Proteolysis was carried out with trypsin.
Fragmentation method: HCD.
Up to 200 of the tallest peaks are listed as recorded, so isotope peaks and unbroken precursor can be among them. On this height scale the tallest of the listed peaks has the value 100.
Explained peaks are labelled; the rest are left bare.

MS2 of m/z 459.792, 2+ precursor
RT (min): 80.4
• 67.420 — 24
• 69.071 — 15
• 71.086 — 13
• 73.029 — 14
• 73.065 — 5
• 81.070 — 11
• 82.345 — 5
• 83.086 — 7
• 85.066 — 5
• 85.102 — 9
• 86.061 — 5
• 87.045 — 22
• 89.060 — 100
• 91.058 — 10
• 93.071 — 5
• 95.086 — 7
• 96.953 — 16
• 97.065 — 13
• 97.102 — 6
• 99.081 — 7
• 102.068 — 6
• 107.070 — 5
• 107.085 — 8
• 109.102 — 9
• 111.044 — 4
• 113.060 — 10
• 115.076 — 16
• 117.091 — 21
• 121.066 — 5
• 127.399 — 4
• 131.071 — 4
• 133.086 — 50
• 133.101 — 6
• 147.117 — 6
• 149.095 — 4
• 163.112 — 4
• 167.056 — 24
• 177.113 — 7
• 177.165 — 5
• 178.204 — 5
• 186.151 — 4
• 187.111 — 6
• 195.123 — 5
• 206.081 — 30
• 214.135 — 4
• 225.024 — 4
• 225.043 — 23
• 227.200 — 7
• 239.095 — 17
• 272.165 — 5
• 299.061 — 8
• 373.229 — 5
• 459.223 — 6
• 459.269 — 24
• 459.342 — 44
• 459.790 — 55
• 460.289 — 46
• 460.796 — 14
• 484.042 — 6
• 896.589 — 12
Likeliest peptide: unidentified